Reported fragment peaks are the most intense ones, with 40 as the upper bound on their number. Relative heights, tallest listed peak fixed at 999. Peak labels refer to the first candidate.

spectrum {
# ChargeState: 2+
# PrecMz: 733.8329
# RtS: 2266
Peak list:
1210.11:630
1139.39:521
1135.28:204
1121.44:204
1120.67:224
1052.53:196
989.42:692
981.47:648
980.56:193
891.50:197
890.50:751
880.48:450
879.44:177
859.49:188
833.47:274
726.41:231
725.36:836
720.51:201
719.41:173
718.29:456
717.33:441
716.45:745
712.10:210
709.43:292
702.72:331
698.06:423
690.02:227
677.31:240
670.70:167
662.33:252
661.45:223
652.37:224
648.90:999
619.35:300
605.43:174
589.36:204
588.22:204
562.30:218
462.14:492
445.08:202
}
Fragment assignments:
mz,ion
648.90,y13^2
662.33,y6
588.22,b6
980.56,y9
879.44,y8
605.43,y12^2
Sequence: (cam)-ISASATC(cam)GEEASAR
Confidence in the match: very low, 35%
Neutral mass: 1465.651 Da

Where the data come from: Biological source: Canis lupus familiaris. The study asks how the exocyst subunit Exoc5, needed for ciliogenesis, affects the number and protein content of extracellular vesicles released by kidney tubule (MDCK) cells. Vesicles from control, Exoc5 knockdown and EXOC5 overexpressing MDCK cells, each in triplicate, were analysed by shotgun proteomics. Sample details: strain: MDCK; material: extracellular vesicles from conditioned medium; medium: MEM with 5% exosome-depleted FBS; extract: ultracentrifugation pellet, tryptic digest. The sample was digested using trypsin. The experiment used LTQ Orbitrap Elite as its mass spectrometer. Fragment tolerance: 0.5 m/z.